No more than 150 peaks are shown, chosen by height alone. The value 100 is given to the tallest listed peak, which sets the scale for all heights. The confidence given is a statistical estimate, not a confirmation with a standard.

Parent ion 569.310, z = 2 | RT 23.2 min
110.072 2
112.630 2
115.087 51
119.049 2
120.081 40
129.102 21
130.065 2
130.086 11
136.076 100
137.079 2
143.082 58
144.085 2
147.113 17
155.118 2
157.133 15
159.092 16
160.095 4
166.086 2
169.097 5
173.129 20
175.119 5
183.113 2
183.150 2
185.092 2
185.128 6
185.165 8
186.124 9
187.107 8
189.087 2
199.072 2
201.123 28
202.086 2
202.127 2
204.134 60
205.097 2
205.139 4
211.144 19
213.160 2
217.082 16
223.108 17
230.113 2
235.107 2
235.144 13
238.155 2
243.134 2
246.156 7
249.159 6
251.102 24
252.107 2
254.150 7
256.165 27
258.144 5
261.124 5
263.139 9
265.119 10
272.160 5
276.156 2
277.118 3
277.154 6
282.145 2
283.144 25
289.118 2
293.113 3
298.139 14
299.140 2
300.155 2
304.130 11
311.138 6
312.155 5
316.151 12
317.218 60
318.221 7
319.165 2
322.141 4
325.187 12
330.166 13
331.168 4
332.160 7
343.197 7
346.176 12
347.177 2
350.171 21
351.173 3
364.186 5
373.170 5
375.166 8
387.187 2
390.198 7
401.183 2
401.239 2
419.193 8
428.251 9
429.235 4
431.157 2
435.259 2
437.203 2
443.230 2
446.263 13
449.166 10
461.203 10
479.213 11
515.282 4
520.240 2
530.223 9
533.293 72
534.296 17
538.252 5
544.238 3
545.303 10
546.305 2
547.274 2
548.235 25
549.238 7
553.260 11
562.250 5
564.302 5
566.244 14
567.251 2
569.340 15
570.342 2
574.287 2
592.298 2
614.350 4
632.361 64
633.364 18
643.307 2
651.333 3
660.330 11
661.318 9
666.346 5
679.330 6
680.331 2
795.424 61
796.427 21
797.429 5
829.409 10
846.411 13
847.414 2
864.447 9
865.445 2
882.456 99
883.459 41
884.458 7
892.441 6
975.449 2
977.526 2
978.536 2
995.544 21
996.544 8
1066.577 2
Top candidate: AALSYVSEIGK 0.99
PTMs: none
Elemental formula: C51H84N12O17
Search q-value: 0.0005
From protein: BPI fold-containing family B member 2 (BPIFB2, Q8N4F0)
Position in protein: 32-42
Organism: Homo sapiens
Measured neutral mass: 1136.605 Da
Order taken from the database: none
Annotated peaks: Imm-Y at 136.076 | y8 at 882.456 | y5 at 533.293 | y6 at 632.361 | y7 at 795.424 | y3 at 317.218 | y2 at 204.134 | b2 at 143.082 | a2 at 115.087 | y8 13C at 883.459 | int(LS) at 201.123 | b3 at 256.165 | int(SY) at 251.102 | y9 at 995.544 | int(SYV) at 350.171 | y1-H2O at 129.102 | y7 13C at 796.427 | int(LS-CO) at 173.129 | y6 13C at 633.364 | y1 at 147.113 | int(SY-CO) at 223.108 | y5 13C at 534.296 | int(SE) at 217.082 | int(AL-CO) at 157.133 | int(VSE-H2O) at 298.139 | int(SEI) at 330.166 | y4 at 446.263 | int(YV-CO) at 235.144 | int(LSY-H2O) at 346.176 | int(VSE) at 316.151 | b4-H2O at 325.187 | int(YVSE) at 479.213 | y1-NH3 at 130.086 | y2-H2O at 186.124 | y4-H2O at 428.251 | int(YV) at 263.139 | y8-H2O at 864.447 | y9 13C at 996.544 | y2-NH3 at 187.107 | y3 13C at 318.221 | b4 at 343.197 | int(ALS-H2O) at 254.150 | int(SYV-H2O) at 332.160 | y8 13C2 at 884.458 | int(AL) at 185.128 | int(ALS) at 272.160 | int(LSY) at 364.186 | y7 13C2 at 797.429 | y5-H2O++ at 258.144 | int(SEI-H2O) at 312.155 | y5-H2O at 515.282 | y4-NH3 at 429.235 | y2 13C at 205.139 | int(SEI) 13C at 331.168 | y6-H2O at 614.350 | int(SYV) 13C at 351.173 | int(SEIG) at 387.187 | y10 at 1066.577 | int(SE-H2O) at 199.072 | int(EIG-H2O) at 282.145 | y9-H2O at 977.526 | b3-H2O at 238.155 | int(LS-H2O) at 183.113 | int(LS) 13C at 202.127 | int(SYVS) at 437.203 | int(VSE-H2O) 13C at 299.140 | y9-H2O 13C at 978.536 | int(EIG) at 300.155 | int(SY) 13C at 252.107 | y8-H2O 13C at 865.445 | Imm-Y 13C at 137.079 | int(EI) at 243.134 | int(LSY-H2O) 13C at 347.177 | int(SE-CO) at 189.087 | b2 13C at 144.085

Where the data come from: Organism(s): Homo sapiens. Conditions of this sample: material: sputum. Digest: trypsin. What were the spectra measured on? Q Exactive HF.